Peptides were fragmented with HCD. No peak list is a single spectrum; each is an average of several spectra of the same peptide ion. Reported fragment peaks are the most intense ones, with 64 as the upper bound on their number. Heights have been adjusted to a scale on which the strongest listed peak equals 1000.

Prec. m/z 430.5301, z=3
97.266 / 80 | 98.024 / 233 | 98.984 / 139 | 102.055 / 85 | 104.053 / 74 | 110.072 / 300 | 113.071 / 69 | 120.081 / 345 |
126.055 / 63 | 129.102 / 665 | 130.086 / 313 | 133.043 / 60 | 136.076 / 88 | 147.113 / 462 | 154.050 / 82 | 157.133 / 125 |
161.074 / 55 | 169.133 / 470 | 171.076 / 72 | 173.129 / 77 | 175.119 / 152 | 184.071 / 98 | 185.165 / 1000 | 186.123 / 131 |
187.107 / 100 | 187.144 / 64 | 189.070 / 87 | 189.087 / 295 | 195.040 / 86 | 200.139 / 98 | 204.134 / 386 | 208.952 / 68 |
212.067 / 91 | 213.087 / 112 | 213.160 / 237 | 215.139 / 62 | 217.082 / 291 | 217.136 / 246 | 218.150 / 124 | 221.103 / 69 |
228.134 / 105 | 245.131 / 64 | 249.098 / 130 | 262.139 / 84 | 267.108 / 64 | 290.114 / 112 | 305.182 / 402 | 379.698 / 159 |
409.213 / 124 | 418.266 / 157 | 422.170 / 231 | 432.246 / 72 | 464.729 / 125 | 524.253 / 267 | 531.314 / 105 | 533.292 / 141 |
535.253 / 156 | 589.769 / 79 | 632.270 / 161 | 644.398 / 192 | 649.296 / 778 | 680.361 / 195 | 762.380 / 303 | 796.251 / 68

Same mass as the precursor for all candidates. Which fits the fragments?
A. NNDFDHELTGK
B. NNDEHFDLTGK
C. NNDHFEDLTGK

(B)
Matching the b and y ions to the spectrum gives 4 for A, 7 for B and 5 for C.

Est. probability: 99%
Explained peaks: 147.113 (y1); 204.134 (y2); 305.182 (y3); 418.266 (y4); 533.292 (y5); 680.361 (y6); 409.213 (y7^2); 129.102 (y1-18); 130.086 (y1-17); 186.123 (y2-18); 187.107 (y2-17); 464.729 (y8-18^2); 212.067 (b2-17); 102.055 (imm E); 110.072 (imm H); 120.081 (imm F)